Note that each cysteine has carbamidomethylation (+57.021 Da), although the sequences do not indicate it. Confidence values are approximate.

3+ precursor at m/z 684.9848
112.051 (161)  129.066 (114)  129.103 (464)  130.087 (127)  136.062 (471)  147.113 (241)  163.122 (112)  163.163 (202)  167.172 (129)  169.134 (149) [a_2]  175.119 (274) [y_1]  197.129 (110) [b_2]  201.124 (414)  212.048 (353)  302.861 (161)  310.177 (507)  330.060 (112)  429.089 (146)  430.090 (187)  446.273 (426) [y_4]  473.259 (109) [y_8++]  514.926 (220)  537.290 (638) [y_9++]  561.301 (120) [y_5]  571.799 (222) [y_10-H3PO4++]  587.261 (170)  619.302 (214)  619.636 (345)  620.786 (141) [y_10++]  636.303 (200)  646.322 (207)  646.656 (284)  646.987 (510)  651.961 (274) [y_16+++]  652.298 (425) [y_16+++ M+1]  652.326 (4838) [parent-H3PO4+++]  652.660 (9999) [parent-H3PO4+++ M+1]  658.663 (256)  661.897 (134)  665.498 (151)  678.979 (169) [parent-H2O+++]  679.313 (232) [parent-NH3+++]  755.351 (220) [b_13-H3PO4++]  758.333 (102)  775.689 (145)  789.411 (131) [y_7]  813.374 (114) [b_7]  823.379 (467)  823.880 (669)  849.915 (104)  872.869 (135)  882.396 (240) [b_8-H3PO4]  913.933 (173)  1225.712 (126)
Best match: VPTDREDS(ph)QRIDDLSAR, 99%
PTMs: phosphorylation on S8; Intensity explained: 69%; Source protein: Semaphorin-4D (SEMA4D, Q92854); Protein's organism: Homo sapiens

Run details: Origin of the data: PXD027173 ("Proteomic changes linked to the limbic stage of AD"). This sample is of Homo sapiens origin. Digestion was done with trypsin. Fragmentation by HCD; spectra measured on Q Exactive HF.